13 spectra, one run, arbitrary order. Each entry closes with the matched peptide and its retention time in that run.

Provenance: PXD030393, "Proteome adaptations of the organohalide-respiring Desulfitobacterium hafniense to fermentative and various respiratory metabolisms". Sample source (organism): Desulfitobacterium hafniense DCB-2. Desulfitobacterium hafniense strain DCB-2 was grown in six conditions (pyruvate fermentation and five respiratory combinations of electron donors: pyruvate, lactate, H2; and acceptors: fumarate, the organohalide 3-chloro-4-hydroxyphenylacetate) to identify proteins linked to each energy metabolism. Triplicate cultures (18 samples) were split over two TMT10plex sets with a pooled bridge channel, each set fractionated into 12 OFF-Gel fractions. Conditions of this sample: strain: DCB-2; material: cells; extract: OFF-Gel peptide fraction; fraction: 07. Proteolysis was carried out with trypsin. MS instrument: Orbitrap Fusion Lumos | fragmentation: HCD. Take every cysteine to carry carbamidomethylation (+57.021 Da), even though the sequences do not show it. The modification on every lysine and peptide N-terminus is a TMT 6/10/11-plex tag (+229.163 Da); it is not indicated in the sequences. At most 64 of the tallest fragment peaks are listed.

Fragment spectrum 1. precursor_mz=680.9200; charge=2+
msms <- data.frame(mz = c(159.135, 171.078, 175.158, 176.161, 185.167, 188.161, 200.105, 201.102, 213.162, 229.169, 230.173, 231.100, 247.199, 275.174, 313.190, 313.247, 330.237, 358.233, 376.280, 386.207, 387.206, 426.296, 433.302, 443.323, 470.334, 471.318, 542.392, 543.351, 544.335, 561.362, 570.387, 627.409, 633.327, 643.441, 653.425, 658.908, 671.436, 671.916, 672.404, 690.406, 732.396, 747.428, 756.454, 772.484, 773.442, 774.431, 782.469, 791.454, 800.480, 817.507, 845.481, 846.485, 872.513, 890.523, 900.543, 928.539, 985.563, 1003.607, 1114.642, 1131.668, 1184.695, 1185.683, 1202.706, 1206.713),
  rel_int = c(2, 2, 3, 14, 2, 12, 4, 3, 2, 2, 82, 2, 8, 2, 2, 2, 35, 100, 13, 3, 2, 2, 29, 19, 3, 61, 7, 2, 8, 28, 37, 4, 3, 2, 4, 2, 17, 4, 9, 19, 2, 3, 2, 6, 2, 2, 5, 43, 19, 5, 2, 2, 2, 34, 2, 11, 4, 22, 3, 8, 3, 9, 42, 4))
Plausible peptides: {"QIVTEQGK": "99%"}
Marked peaks: internal-IV-CO (185.167); internal-IV (213.162); cleaved tag (230.173); internal-TE (231.100); a1 (330.237); b1 (358.233); y1 (376.280); y2 (433.302); a2 (443.323); b2 (471.318); a3 (542.392); y3-H2O (543.351); y3-NH3 (544.335); y3 (561.362); b3 (570.387); a4 (643.441); b4-H2O (653.425); b4 (671.436); p-H2O(2+) (671.916); p-NH3(2+) (672.404); y4 (690.406); a5 (772.484); y5-H2O (773.442); y5-NH3 (774.431); b5-H2O (782.469); y5 (791.454); b5 (800.480); y6-H2O (872.513); y6 (890.523); a6 (900.543); b6 (928.539); b7 (985.563); y7 (1003.607)
RT: 62.1 min

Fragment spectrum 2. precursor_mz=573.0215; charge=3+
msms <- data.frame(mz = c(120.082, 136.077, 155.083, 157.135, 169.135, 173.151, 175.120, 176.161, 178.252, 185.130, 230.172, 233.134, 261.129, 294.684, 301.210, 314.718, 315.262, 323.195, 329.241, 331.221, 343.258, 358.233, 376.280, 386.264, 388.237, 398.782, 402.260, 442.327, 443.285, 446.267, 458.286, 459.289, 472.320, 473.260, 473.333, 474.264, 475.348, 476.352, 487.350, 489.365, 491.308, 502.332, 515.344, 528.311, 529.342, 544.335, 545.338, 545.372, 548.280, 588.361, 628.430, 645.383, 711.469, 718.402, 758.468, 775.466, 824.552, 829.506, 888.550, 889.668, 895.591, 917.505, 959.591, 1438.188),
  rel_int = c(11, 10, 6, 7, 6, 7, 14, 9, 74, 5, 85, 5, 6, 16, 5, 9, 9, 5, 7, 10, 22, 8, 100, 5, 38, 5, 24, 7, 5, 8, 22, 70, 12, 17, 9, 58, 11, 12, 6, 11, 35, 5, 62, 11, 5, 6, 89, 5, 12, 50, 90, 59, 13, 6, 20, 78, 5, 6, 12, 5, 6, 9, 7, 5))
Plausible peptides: {"TAILM(ox)IALGPDK": "99%"}
Marked peaks: internal-GP (155.083); internal-AI-CO (157.135); internal-AI (185.130); cleaved tag (230.172); internal-LM(ox)-CO (233.134); internal-LM(ox) (261.129); y3(2+) (294.684); y4(2+) (323.195); b1 (331.221); y1 (376.280); b2 (402.260); a3 (487.350); y2 (491.308); b3 (515.344); y3 (588.361); b4 (628.430); y4 (645.383); b5-CH4SO (711.469); y5 (758.468); b5 (775.466); b6-CH4SO (824.552); y6 (829.506); b6 (888.550); b7-CH4SO (895.591); b7 (959.591)
RT: 107.5 min

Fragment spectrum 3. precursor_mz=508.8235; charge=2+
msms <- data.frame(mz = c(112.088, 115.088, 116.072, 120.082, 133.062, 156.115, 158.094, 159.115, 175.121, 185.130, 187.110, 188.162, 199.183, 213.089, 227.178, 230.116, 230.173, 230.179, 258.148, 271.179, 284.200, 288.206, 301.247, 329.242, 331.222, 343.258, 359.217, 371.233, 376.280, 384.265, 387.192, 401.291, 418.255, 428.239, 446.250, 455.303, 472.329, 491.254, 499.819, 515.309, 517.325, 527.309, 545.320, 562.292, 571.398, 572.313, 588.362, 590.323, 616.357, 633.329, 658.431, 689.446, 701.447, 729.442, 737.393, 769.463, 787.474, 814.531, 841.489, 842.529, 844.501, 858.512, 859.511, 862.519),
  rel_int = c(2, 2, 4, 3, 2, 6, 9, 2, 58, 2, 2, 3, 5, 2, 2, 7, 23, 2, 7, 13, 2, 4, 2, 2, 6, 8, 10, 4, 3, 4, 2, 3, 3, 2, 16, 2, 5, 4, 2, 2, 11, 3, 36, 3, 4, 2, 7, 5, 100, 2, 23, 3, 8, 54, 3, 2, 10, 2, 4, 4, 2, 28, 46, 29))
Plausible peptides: {"ESVALIR": "99%"}
Marked peaks: Imm-R-NH3 (112.088); y1-NH3 (158.094); internal-SV-CO (159.115); y1 (175.121); internal-AL (185.130); internal-SV (187.110); internal-LI-CO (199.183); internal-LI (227.178); cleaved tag (230.173); internal-SVA (258.148); y2-NH3 (271.179); internal-VAL (284.200); y2 (288.206); a1 (331.222); b1 (359.217); internal-SVAL (371.233); y3-NH3 (384.265); y3 (401.291); a2 (418.255); b2-H2O (428.239); b2 (446.250); y4-NH3 (455.303); y4 (472.329); p-H2O(2+) (499.819); a3 (517.325); b3-H2O (527.309); b3 (545.320); y5 (571.398); a4 (588.362); b4 (616.357); y6 (658.431); a5 (701.447); b5 (729.442); a6 (814.531); b6 (842.529)
RT: 69.3 min

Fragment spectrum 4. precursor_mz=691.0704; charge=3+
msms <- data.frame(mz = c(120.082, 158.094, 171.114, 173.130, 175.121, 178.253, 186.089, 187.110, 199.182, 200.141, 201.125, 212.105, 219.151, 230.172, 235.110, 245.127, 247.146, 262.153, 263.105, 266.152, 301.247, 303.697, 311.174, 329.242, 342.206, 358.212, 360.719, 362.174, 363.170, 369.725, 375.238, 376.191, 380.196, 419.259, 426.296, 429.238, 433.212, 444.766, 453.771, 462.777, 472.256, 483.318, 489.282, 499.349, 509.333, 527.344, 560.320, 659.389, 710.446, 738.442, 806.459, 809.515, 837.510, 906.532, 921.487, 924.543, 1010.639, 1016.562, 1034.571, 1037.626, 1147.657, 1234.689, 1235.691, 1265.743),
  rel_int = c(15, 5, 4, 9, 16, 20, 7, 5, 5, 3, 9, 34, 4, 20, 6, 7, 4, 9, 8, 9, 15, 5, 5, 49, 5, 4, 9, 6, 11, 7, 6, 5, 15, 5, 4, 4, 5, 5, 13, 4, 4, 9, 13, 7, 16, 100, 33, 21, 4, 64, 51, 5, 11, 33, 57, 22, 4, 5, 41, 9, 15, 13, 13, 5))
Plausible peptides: {"VPTPNVSLIDFVANLSR": "99%"}
Marked peaks: Imm-F (120.082); y1-NH3 (158.094); internal-VA (171.114); internal-SL-CO (173.130); y1 (175.121); internal-AN (186.089); internal-VS (187.110); internal-SL (201.125); internal-PN (212.105); internal-FV-CO (219.151); cleaved tag (230.172); internal-DF-CO (235.110); y2-NH3 (245.127); internal-FV (247.146); y2 (262.153); internal-DF (263.105); a1 (301.247); internal-PNV (311.174); b1 (329.242); internal-LID (342.206); y3-NH3 (358.212); internal-DFV (362.174); y3 (375.238); internal-IDF (376.191); b2 (426.296); internal-SLID (429.238); internal-DFVA (433.212); y4-NH3 (472.256); y4 (489.282); a3 (499.349); b3-H2O (509.333); b3 (527.344); y5 (560.320); y6 (659.389); a5 (710.446); b5 (738.442); y7 (806.459); a6 (809.515); b6 (837.510); b7-H2O (906.532); y8 (921.487); b7 (924.543); y9-H2O (1016.562); y9 (1034.571); b8 (1037.626); y10 (1147.657); y11 (1234.689); y11 M+1 (1235.691); b10 (1265.743)
RT: 126.7 min

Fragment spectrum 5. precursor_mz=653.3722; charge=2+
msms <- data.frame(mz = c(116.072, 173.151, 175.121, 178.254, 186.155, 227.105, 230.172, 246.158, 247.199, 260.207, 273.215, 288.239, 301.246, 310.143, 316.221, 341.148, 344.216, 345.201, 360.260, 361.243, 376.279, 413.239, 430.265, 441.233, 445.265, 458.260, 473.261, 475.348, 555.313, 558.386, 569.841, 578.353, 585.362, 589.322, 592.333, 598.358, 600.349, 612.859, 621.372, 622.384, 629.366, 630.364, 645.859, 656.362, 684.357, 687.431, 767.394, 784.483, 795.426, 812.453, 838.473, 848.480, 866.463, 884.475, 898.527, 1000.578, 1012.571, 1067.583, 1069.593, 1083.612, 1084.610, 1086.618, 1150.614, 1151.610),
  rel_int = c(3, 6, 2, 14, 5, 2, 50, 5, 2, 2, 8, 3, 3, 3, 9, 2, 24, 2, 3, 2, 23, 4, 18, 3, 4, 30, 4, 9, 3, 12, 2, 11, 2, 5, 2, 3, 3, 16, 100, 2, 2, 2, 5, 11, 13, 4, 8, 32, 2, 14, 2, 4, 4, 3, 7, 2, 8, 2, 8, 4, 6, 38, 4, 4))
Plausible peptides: {"NNPEM(ox)VK": "99%"}
Marked peaks: cleaved tag (230.172); a1 (316.221); internal-NPE (341.148); b1 (344.216); y1 (376.279); a2 (430.265); b2-NH3 (441.233); b2 (458.260); y2 (475.348); b3 (555.313); y3-CH4SO (558.386); p-CH4SO(2+) (621.372); y3 (622.384); a4 (656.362); b4 (684.357); y4-CH4SO (687.431); b5-CH4SO (767.394); y5-CH4SO (784.483); y5 (848.480); b6-CH4SO (866.463); y6-CH4SO (898.527)
RT: 52.8 min

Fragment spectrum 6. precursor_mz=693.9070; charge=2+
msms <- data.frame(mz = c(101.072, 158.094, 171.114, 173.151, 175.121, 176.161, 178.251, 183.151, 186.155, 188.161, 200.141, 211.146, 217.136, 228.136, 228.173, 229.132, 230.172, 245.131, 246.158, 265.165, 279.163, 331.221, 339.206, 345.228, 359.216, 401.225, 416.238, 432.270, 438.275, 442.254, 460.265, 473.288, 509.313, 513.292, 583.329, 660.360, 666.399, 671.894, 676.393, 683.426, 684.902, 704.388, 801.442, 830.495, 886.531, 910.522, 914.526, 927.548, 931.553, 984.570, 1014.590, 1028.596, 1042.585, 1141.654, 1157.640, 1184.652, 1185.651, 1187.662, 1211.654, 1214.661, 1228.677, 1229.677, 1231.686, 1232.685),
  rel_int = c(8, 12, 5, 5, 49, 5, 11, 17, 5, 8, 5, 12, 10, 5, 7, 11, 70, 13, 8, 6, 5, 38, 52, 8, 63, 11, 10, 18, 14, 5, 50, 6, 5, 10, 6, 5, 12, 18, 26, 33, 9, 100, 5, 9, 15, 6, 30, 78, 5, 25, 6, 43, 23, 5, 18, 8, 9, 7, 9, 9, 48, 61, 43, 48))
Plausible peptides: {"ETPFPLQVAR": "99%"}
Marked peaks: Imm-Q (101.072); y1-NH3 (158.094); internal-VA (171.114); y1 (175.121); internal-PL-CO (183.151); internal-QV-CO (200.141); internal-PL (211.146); internal-PF-CO (217.136); internal-QV (228.136); y2-NH3 (229.132); cleaved tag (230.172); internal-PF (245.131); y2 (246.158); a1 (331.221); internal-PLQ (339.206); y3 (345.228); b1 (359.216); a2 (432.270); internal-PLQV (438.275); b2-H2O (442.254); b2 (460.265); y4 (473.288); internal-PLQVA (509.313); internal-PFPLQ (583.329); y6-NH3 (666.399); a4 (676.393); y6 (683.426); p-H2O(2+) (684.902); b4 (704.388); b5 (801.442); y7 (830.495); a6 (886.531); y8-NH3 (910.522); b6 (914.526); y8 (927.548); a7 (1014.590); y9 (1028.596); b7 (1042.585); b8 (1141.654)
RT: 88.9 min

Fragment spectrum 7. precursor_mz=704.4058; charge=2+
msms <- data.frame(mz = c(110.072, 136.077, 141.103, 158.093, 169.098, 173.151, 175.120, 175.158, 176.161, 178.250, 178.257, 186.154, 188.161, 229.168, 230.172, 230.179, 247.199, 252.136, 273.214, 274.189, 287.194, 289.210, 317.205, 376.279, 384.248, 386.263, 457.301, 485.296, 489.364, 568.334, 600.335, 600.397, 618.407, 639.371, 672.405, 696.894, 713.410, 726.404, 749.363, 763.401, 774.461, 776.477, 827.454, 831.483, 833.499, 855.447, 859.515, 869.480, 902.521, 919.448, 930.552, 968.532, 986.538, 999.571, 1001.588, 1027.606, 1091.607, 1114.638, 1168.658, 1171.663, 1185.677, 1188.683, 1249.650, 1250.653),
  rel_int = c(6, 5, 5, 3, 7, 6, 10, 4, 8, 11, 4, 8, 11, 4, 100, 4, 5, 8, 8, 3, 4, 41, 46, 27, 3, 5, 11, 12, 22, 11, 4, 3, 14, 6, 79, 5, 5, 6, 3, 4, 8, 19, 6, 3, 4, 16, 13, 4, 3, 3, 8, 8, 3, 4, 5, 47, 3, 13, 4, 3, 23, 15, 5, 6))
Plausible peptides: {"SPAM(ox)ASELK": "99%"}
Marked peaks: cleaved tag (230.172); a1 (289.210); b1 (317.205); y1 (376.279); a2 (386.263); a3 (457.301); b3 (485.296); y2 (489.364); b4-CH4SO (568.334); y3-H2O (600.397); y3 (618.407); b5-CH4SO (639.371); p-CH4SO(2+) (672.405); b6-CH4SO (726.404); y5 (776.477); b7-CH4SO (855.447); y6-CH4SO (859.515); b7 (919.448); y7-CH4SO (930.552); b8-CH4SO (968.532); y8-CH4SO (1027.606); y8 (1091.607)
RT: 63.8 min

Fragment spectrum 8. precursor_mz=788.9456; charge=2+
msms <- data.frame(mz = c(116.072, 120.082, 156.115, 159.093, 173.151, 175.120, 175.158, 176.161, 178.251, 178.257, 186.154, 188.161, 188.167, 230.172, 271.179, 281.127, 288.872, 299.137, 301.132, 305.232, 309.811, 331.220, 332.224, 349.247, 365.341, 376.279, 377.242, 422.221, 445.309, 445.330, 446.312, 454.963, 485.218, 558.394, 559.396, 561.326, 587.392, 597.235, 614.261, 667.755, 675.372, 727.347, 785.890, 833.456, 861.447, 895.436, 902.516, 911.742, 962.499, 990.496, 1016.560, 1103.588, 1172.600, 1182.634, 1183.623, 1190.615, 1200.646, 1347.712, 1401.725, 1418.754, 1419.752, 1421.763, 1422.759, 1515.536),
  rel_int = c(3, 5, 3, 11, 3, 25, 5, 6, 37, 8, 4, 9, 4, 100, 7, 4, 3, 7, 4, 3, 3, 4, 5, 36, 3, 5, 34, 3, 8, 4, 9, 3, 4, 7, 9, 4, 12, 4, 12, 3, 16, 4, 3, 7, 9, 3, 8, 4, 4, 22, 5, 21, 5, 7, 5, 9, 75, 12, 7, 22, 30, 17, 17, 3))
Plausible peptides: {"FPSNWELSVLR": "99%"}
Marked peaks: Imm-F (120.082); Imm-W (159.093); y1 (175.120); cleaved tag (230.172); y2-NH3 (271.179); internal-PSN-H2O (281.127); internal-PSN (299.137); internal-NW (301.132); a1 (349.247); b1 (377.242); internal-PSNW (485.218); b3 (561.326); y5 (587.392); internal-PSNWE (614.261); b4 (675.372); internal-PSNWEL (727.347); a5 (833.456); b5 (861.447); y7 (902.516); a6 (962.499); b6 (990.496); y8 (1016.560); b7 (1103.588); b8-H2O (1172.600); y10-H2O (1182.634); y10-NH3 (1183.623); b8 (1190.615); y10 (1200.646)
RT: 110.3 min

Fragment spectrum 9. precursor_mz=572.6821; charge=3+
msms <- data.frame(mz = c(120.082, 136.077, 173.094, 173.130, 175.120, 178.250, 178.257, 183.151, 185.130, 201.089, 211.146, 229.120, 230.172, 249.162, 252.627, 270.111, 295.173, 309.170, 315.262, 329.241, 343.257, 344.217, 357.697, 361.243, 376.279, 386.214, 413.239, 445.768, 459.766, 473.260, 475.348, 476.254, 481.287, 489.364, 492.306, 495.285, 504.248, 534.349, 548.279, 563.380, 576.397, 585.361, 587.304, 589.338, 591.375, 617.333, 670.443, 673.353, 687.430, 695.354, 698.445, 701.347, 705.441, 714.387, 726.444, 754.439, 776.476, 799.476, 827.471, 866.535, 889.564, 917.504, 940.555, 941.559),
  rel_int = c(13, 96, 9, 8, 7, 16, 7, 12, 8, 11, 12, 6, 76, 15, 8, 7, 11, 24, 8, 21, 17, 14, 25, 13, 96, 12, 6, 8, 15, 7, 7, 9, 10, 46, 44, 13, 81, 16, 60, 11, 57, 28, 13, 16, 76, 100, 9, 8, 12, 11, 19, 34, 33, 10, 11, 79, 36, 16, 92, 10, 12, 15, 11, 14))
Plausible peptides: {"NCLPLLAESLK": "99%"}
Marked peaks: cleaved tag (230.172); b1 (344.217); y1 (376.279); a2 (476.254); y2 (489.364); b2 (504.248); y3 (576.397); a3 (589.338); b3 (617.333); y4-H2O (687.430); y4 (705.441); b4 (714.387); y5 (776.476); a5 (799.476); b5 (827.471); y6 (889.564); b6 (940.555)
RT: 106.5 min

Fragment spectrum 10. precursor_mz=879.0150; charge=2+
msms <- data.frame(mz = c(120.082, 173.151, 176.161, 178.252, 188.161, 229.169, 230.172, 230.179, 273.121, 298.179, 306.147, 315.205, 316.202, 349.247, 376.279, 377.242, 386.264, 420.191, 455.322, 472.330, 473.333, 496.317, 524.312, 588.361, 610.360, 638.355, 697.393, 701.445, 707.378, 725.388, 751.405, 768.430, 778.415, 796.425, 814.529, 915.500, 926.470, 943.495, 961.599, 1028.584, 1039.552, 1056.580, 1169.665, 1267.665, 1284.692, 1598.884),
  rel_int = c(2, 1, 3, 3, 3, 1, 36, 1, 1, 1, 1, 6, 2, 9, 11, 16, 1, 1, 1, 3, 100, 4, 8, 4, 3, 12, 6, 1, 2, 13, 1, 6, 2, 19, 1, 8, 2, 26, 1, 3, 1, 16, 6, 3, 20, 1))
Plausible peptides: {"FFNSAFLIDPK": "99%"}
Marked peaks: Imm-F (120.082); cleaved tag (230.172); internal-NSA (273.121); internal-SAF (306.147); a1 (349.247); y1 (376.279); b1 (377.242); internal-FNSA (420.191); y2-H2O (455.322); y2 (473.333); a2 (496.317); b2 (524.312); y3 (588.361); a3 (610.360); b3 (638.355); a4 (697.393); y4 (701.445); b4-H2O (707.378); b4 (725.388); a5 (768.430); b5-H2O (778.415); b5 (796.425); y5 (814.529); a6 (915.500); b6-NH3 (926.470); b6 (943.495); y6 (961.599); a7 (1028.584); b7-NH3 (1039.552); b7 (1056.580); b8 (1169.665); b9-NH3 (1267.665); b9 (1284.692)
RT: 117.8 min

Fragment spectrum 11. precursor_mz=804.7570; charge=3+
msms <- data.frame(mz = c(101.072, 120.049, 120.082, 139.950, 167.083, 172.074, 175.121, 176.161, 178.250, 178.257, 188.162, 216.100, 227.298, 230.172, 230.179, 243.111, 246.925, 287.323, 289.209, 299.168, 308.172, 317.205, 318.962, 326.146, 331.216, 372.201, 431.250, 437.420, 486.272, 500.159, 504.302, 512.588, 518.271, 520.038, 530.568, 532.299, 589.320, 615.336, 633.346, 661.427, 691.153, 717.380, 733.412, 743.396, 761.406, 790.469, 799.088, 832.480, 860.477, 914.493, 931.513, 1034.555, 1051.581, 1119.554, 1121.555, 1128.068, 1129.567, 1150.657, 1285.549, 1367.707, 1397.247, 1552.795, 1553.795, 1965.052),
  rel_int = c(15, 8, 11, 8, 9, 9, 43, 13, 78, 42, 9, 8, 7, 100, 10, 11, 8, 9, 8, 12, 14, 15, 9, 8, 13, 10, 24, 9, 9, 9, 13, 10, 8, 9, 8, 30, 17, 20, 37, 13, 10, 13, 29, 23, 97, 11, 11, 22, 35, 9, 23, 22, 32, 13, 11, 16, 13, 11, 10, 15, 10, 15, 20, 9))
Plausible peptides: {"SNTTQVANGCVFNEKER": "99%"}
Marked peaks: Imm-Q (101.072); Imm-F (120.082); internal-NG (172.074); y1 (175.121); internal-NT (216.100); cleaved tag (230.172); internal-ANG (243.111); a1 (289.209); b1 (317.205); y3(2+) (331.216); b2 (431.250); a3 (504.302); b3 (532.299); b4-H2O (615.336); b4 (633.346); y3 (661.427); a5 (733.412); b5-H2O (743.396); b5 (761.406); y4 (790.469); p-NH3(3+) (799.088); a6 (832.480); b6 (860.477); b7-NH3 (914.493); b7 (931.513); y6-NH3 (1034.555); y6 (1051.581); y7 (1150.657); y9 (1367.707); y11 (1552.795); y11 M+1 (1553.795)
RT: 64.9 min

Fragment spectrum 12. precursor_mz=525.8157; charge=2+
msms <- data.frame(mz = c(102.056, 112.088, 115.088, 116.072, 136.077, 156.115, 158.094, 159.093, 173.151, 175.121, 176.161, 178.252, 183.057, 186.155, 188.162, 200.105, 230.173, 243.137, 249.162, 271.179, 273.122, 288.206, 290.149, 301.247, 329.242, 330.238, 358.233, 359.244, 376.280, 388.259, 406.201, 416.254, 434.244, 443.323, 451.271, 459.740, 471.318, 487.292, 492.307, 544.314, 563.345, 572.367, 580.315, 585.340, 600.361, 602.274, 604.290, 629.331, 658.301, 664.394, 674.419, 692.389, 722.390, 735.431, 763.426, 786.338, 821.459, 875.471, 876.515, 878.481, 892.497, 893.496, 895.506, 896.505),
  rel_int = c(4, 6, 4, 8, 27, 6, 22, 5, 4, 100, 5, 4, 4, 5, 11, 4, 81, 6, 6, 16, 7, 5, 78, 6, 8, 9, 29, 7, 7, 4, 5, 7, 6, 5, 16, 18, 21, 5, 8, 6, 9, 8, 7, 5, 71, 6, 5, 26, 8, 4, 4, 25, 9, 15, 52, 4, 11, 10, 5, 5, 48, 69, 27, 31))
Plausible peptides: {"VYAEALR": "99%"}
Marked peaks: Imm-E (102.056); Imm-R-NH3 (112.088); Imm-Y (136.077); y1-NH3 (158.094); y1 (175.121); cleaved tag (230.173); y2-NH3 (271.179); y2 (288.206); a1 (301.247); b1 (329.242); y3 (359.244); b2 (492.307); b3 (563.345); a4 (664.394); b4 (692.389); y6 (722.390); a5 (735.431); b5 (763.426); b6 (876.515)
RT: 68.4 min

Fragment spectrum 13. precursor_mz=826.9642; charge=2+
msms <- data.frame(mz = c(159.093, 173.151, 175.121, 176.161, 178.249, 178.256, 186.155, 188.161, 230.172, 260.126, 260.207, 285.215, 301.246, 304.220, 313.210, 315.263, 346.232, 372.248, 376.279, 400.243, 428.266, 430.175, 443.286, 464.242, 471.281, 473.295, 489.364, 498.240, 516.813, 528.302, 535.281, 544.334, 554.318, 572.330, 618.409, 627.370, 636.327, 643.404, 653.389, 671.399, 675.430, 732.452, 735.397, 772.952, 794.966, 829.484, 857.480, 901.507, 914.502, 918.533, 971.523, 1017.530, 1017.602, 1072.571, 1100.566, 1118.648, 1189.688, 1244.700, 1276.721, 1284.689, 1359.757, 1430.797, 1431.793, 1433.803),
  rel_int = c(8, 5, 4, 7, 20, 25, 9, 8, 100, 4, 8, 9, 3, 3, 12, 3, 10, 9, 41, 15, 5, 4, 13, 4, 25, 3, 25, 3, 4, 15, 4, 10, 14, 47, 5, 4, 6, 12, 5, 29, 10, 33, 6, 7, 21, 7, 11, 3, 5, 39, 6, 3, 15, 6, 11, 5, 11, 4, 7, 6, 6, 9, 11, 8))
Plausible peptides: {"M(ox)SATVWGGEIK": "99%"}
Marked peaks: Imm-W (159.093); cleaved tag (230.172); internal-SAT (260.126); y1 (376.279); b2-CH4SO (400.243); internal-WGGE (430.175); b2 (464.242); b3-CH4SO (471.281); y2 (489.364); b3 (535.281); b4-CH4SO (572.330); y3 (618.409); b4 (636.327); b5-CH4SO (671.399); y4 (675.430); y5 (732.452); b5 (735.397); p-CH4SO(2+) (794.966); b6-CH4SO (857.480); y6-NH3 (901.507); b7-CH4SO (914.502); y6 (918.533); b8-CH4SO (971.523); y7 (1017.602); b9-CH4SO (1100.566); y8 (1118.648); y9 (1189.688); y10 (1276.721)
RT: 82.3 min